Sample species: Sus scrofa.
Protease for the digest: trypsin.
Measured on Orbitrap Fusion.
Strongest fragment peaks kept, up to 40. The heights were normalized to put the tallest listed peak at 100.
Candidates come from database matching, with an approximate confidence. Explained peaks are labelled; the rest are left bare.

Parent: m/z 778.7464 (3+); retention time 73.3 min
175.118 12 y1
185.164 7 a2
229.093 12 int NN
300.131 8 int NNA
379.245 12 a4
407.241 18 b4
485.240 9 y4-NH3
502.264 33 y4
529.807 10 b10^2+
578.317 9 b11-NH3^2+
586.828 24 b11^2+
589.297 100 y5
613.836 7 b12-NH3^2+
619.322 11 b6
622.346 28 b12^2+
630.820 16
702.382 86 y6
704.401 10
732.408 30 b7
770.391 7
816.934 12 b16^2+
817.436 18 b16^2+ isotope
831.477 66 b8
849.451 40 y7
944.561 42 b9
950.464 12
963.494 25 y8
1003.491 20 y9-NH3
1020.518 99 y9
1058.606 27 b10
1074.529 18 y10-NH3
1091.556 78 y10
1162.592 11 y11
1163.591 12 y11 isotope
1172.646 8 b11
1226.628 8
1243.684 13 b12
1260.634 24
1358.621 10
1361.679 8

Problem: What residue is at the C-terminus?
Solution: The residue is arginine (R).

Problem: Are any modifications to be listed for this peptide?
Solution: No.

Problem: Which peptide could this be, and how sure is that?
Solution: VIGHPDIVINNAAGNFISPTER
Posterior probability: 99%

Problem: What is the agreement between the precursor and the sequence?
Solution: theoretical_mz=778.7449; error=+2.0 ppm.

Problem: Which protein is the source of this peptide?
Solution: 2,4-dienoyl-CoA reductase [(3E)-enoyl-CoA-producing], mitochondrial (DECR1, A0A4X1UDE2), residues 158 to 179.

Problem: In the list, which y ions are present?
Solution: y1, y4, y5, y6, y7, y8, y9, y10 and y11.